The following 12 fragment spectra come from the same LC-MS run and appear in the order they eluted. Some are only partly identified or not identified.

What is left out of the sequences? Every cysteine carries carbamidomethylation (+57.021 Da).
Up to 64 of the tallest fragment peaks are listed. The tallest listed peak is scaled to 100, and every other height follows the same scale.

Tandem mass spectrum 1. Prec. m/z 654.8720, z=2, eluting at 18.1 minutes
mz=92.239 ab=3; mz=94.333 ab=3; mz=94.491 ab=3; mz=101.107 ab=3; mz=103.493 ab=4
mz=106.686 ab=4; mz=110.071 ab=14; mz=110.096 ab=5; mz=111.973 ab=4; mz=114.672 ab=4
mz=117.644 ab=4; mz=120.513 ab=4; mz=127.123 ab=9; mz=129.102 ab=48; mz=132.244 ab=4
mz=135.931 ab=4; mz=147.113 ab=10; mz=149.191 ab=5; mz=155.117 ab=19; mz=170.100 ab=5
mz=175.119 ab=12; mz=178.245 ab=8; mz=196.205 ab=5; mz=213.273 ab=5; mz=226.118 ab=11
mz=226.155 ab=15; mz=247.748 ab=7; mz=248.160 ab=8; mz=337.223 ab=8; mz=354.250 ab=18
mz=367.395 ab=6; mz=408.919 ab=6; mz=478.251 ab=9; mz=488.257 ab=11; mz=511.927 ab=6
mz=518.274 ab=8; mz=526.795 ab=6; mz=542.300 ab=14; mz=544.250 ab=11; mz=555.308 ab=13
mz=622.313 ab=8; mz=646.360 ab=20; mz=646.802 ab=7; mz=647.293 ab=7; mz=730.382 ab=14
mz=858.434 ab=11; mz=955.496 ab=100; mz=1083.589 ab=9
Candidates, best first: no reliable match

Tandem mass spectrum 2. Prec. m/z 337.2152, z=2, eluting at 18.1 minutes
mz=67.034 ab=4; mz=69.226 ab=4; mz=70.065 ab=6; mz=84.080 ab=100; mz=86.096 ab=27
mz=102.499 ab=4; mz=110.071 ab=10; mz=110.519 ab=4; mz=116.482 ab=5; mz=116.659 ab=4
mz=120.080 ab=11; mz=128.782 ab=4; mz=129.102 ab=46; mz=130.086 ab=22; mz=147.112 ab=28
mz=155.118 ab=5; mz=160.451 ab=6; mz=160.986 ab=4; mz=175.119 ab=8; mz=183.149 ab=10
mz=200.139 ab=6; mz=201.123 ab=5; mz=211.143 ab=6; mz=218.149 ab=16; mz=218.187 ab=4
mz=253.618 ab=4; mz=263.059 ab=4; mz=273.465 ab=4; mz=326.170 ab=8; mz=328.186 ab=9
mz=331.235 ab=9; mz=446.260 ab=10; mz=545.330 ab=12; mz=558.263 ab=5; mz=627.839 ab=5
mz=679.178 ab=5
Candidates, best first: unidentified

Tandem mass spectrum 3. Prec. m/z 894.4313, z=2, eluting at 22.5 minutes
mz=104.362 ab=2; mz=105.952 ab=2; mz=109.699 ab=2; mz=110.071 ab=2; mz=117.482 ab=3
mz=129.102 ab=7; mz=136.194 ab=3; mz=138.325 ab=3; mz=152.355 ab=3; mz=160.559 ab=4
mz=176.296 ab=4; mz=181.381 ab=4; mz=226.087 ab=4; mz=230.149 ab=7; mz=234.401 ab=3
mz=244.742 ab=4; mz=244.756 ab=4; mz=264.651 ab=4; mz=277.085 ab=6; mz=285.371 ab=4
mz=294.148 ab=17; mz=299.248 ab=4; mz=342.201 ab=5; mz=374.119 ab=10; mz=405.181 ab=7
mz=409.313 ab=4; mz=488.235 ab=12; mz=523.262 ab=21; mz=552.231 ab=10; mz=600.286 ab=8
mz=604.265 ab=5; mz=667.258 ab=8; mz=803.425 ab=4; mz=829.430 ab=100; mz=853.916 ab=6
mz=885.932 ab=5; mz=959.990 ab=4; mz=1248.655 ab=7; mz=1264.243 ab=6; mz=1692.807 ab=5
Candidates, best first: unknown

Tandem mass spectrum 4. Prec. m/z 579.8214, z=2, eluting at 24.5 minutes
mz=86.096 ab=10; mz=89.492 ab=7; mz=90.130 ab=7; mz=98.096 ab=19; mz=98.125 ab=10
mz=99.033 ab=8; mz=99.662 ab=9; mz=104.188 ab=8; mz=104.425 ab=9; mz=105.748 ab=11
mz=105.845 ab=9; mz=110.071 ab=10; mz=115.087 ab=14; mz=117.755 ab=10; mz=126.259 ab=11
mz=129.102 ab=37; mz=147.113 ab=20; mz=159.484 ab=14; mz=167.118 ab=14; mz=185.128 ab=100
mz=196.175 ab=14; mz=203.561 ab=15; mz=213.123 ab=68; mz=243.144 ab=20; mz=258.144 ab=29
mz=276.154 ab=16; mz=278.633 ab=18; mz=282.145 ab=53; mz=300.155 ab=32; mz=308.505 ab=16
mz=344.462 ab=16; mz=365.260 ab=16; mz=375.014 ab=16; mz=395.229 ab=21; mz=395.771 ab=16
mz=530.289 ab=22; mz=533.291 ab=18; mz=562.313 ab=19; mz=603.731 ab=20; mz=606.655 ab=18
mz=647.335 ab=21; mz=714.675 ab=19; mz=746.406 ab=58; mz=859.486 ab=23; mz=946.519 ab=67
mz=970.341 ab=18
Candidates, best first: no reliable match

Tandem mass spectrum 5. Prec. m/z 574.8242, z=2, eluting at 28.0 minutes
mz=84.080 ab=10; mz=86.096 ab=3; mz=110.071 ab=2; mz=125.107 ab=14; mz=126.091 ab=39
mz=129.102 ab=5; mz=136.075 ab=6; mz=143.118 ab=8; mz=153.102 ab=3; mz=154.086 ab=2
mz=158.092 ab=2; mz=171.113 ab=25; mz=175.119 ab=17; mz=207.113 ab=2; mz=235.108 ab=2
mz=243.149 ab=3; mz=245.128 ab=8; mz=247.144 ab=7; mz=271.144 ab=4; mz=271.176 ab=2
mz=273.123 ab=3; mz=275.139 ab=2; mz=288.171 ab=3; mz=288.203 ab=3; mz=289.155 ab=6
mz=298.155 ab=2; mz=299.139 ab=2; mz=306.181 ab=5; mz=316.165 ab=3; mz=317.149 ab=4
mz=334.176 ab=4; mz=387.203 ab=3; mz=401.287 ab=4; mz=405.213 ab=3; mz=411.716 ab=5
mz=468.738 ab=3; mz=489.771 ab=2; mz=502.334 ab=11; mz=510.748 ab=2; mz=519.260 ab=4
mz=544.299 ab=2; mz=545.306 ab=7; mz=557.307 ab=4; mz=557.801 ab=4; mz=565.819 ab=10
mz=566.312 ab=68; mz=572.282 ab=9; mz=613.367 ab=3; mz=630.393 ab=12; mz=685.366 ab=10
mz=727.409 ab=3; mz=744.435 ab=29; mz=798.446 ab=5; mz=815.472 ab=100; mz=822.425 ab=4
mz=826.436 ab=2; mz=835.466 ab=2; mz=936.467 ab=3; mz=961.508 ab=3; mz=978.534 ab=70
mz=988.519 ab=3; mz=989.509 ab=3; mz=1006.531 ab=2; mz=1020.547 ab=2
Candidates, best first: unknown

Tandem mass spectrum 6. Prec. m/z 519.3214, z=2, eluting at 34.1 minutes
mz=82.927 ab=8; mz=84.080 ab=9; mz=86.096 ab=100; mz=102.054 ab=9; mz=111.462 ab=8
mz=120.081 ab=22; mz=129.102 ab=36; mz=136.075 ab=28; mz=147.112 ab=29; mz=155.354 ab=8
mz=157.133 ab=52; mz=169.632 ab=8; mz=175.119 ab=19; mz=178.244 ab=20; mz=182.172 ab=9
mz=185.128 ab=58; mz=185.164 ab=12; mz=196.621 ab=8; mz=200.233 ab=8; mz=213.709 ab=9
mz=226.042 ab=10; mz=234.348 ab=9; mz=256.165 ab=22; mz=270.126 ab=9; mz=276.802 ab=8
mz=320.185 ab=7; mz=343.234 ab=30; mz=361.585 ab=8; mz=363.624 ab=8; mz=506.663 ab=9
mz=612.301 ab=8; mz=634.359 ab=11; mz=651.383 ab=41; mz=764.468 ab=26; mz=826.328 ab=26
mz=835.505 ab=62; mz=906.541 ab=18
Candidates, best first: no confident match

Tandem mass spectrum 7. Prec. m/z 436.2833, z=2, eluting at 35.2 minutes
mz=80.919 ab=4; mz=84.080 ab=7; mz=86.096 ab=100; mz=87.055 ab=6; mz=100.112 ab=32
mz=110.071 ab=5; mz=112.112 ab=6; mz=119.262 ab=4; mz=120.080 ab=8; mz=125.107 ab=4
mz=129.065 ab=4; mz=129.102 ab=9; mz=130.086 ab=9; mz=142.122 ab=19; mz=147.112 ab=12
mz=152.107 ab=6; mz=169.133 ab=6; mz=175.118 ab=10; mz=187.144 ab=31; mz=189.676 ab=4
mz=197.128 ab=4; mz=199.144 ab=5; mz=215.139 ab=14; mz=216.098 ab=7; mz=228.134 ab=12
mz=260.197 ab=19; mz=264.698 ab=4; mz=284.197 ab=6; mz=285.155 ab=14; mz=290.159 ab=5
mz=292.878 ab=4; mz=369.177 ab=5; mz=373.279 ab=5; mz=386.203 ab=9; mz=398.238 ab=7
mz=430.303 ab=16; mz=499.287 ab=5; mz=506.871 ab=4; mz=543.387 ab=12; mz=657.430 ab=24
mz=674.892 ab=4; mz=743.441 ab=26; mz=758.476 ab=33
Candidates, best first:
  LTNLGILK: confident
Elemental formula: C40H74N10O11; Residues whose order the peaks leave open: none
Peaks accounted for: 84.08 imm(K-NH3), 86.10 imm(L/I), 87.06 imm(N), 129.10 y_1-H2O, 130.09 y_1-NH3, 147.11 y_1, 187.14 a_2, 197.13 b_2-H2O, 215.14 b_2, 216.10 TN internal, 228.13 NL internal, 260.20 y_2, 284.20 LGI internal, 285.16 NLG internal, 373.28 y_3, 386.20 TNLG internal, 398.24 NLGI internal, 430.30 y_4, 499.29 b_5, 543.39 y_5, 657.43 y_6, 758.48 y_7

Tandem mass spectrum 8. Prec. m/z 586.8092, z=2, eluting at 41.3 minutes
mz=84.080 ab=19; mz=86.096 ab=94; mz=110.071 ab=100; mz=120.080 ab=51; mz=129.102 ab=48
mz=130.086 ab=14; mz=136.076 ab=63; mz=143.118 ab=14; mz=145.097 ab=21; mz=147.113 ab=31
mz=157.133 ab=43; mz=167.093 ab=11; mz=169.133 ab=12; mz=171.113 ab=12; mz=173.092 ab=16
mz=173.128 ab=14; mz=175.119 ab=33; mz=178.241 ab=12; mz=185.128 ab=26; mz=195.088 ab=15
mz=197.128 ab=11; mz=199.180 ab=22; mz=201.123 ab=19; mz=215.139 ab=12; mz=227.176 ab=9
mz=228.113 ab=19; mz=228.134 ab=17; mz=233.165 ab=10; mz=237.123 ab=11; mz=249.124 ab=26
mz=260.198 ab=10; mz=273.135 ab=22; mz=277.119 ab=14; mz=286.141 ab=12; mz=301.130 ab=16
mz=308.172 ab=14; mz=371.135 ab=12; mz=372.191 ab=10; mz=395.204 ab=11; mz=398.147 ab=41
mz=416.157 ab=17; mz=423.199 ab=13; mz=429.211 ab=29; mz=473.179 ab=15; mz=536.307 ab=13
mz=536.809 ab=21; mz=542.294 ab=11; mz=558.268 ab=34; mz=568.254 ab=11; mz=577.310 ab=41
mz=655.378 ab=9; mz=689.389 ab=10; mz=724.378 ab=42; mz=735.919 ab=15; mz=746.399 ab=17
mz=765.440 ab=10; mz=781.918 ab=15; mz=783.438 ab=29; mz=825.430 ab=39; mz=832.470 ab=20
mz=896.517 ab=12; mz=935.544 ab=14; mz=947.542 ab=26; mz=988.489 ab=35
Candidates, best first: no peptide assigned

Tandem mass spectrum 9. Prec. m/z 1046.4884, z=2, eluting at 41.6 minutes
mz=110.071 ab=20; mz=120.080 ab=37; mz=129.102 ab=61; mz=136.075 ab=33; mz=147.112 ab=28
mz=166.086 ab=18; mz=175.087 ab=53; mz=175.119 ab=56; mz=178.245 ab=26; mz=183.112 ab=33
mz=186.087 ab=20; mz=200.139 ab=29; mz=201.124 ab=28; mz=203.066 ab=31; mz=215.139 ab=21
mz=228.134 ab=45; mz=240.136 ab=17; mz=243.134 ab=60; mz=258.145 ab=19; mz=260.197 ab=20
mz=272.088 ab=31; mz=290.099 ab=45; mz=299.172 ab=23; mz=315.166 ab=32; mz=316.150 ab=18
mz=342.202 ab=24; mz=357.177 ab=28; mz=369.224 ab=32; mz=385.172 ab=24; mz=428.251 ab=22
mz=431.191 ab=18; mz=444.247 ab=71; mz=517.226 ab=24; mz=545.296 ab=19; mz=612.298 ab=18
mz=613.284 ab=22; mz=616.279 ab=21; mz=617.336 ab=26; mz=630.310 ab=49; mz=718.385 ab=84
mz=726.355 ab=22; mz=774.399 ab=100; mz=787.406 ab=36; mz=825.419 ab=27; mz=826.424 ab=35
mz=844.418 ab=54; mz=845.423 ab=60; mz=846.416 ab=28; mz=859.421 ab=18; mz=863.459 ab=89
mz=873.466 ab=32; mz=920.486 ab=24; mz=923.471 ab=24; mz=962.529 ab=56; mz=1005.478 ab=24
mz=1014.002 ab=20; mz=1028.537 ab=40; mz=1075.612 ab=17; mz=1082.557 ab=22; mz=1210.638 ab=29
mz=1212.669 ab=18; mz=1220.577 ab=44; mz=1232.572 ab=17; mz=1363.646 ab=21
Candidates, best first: unassigned

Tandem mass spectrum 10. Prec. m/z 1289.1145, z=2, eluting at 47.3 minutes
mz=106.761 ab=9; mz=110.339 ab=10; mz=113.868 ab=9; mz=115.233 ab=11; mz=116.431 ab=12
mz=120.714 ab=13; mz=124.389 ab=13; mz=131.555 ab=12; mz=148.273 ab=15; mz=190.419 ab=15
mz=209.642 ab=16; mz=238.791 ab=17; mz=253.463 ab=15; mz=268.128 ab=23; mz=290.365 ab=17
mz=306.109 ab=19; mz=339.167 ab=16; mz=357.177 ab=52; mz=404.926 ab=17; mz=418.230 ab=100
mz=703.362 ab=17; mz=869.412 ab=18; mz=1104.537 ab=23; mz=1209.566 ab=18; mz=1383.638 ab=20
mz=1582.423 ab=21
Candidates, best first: unidentified

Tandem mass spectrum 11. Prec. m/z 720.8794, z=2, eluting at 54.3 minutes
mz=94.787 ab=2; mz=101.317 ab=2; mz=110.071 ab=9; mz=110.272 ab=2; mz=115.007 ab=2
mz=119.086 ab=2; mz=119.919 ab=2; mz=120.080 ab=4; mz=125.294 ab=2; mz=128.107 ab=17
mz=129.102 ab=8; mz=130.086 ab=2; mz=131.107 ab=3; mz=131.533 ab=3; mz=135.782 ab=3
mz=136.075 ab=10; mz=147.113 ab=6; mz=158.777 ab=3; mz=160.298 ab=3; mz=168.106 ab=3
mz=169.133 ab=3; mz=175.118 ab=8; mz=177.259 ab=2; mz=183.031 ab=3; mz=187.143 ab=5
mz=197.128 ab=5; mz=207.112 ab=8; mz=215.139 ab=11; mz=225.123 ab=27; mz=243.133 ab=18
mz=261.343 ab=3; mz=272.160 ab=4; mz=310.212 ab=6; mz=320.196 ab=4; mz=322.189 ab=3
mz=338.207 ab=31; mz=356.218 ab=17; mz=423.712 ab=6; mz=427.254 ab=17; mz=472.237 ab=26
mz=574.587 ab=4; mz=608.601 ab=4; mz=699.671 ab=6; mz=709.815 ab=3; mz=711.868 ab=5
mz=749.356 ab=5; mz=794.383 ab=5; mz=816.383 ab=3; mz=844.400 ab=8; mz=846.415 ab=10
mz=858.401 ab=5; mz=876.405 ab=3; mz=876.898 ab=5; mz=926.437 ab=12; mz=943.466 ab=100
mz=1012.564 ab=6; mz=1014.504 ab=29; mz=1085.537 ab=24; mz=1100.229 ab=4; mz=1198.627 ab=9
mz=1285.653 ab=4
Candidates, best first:
  EIIANQAIMYFK: leaning
Peaks accounted for: 120.08 imm(F), 129.10 y_1-H2O, 130.09 y_1-NH3, 136.08 imm(Y), 147.11 y_1, 215.14 a_2, 225.12 b_2-H2O, 243.13 b_2, 338.21 b_3-H2O, 356.22 b_3, 427.25 b_4, 711.87 prec-H2O^2, 1014.50 y_8, 1085.54 y_9, 1198.63 y_10

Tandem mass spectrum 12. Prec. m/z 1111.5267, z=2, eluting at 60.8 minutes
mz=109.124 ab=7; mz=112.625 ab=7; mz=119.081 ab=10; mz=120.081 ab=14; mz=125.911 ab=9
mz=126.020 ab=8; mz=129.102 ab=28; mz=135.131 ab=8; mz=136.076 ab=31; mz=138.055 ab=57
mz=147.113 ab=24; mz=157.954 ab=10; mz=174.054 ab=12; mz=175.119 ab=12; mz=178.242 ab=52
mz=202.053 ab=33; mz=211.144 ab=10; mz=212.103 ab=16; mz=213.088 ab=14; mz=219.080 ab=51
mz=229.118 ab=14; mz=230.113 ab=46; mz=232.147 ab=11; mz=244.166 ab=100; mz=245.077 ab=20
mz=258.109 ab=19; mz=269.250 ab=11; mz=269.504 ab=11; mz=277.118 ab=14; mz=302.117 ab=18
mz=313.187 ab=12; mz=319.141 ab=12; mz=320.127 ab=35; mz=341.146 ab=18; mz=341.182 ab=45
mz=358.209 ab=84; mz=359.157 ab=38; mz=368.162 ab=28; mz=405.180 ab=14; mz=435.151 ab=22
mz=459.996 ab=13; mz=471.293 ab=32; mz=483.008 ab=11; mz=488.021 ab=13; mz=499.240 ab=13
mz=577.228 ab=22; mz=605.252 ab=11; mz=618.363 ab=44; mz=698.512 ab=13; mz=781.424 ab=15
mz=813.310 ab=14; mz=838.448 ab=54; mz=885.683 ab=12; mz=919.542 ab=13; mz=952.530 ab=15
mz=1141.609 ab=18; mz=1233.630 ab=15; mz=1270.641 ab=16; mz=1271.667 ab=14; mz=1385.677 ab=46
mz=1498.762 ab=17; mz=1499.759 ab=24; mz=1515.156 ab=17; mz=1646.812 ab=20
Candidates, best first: no confident match

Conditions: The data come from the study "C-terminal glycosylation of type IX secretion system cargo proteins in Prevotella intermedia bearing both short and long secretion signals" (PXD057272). Source organism: Prevotella intermedia ATCC 25611 = DSM 20706. Digestion of the proteins employed trypsin. Data were collected on Orbitrap Fusion Lumos.